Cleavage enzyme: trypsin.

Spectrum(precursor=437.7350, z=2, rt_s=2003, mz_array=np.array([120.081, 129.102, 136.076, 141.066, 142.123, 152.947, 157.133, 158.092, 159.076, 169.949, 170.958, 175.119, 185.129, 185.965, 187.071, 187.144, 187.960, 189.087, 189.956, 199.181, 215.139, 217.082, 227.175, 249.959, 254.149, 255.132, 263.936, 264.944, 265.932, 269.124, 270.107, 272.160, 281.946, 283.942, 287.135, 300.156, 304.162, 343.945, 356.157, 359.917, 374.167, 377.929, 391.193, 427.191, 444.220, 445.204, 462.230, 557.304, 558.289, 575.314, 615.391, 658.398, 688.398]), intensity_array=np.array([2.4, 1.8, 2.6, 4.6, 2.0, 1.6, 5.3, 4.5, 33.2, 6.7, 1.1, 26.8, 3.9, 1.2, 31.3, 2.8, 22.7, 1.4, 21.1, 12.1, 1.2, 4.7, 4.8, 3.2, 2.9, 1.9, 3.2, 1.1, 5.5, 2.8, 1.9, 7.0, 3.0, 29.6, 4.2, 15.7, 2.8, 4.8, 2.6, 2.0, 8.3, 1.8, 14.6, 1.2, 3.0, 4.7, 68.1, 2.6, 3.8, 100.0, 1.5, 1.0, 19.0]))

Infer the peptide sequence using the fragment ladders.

Since the precursor at m/z 437.7350 has charge 2+, its neutral mass is 873.455 Da.

y-ion series, C-terminus onward, starting at 19.018 (water plus a proton):
y1 175.119: +156.101 = R
y2 304.162: +129.043 = E
y3 391.193: +87.031 = S
y4 462.230: +71.037 = A
y5 575.314: +113.084 = L/I
y6 688.398: +113.084 = L/I
Last y ion to MH+: 186.06 = a gap consistent with W, or A + D, or E + G

b ladder (N-terminus first), start = proton (1.007):
b ion 187.071: +186.064 = a gap consistent with W, or A + D, or E + G
b ion 300.156: +113.085 = L/I

These steps get as far as <gap 186.064>LLASER, leaving the gaps open. I and L are not distinguished.

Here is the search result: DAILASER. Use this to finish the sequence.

DA weighs 186.064, for the gap of 186.064.
Whole peptide: calculated 873.456 Da, measured 873.455.

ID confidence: near certain, 99%
Fragment assignments: 157.133 (int. AI-CO), 158.092 (y1-NH3), 159.076 (a2), 175.119 (y1), 185.129 (int. AI), 187.071 (b2), 189.087 (int. SE-CO), 199.181 (int. IL-CO), 217.082 (int. SE), 227.175 (int. IL), 272.160 (a3), 287.135 (y2-NH3), 300.156 (b3), 304.162 (y2), 374.167 (y3-NH3), 391.193 (y3), 444.220 (y4-H2O), 445.204 (y4-NH3), 462.230 (y4), 557.304 (y5-H2O), 558.289 (y5-NH3), 575.314 (y5), 688.398 (y6)